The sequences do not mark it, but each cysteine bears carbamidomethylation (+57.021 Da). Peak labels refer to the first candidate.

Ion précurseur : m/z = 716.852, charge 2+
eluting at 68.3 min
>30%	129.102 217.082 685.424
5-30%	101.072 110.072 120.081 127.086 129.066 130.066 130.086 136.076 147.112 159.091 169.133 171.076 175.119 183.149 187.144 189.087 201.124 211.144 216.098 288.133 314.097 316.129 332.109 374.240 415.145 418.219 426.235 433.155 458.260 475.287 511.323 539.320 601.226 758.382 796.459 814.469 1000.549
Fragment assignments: 147.112 -> y1, 374.240 -> y3, 475.287 -> y4, 685.424 -> y6, 814.469 -> y7, 1000.549 -> y8, 217.082 -> b2, 332.109 -> b3, 433.155 -> b4, 129.102 -> y1-H2O, 130.086 -> y1-NH3, 458.260 -> y4-NH3, 796.459 -> y7-H2O, 314.097 -> b3-H2O, 415.145 -> b4-H2O, 601.226 -> b5-H2O, 189.087 -> a2, 183.149 -> internal PL-CO, 211.144 -> internal PL, 216.098 -> internal TN, 288.133 -> internal TW, 316.129 -> internal WE, 426.235 -> internal PLTN, 539.320 -> internal PLTNL, 159.091 -> imm W
Possible sequences:
* TDDTWEPLTNLK 99%
Formula: C63H97N15O23; Backbone bonds with an ion: 8 of 11; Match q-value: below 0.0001; Protein: Chromo domain-containing protein (DPMN_174104, A0A9D4IIA1); Organism: Dreissena polymorpha; Neutral mass: 1431.689 Da; Order not fixed by the main ion series: T1-D2, P7-L8, N10-L11

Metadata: Organism of origin: Dreissena polymorpha. Enzyme used for proteolysis: trypsin. Tandem mass spectra were obtained on Q Exactive.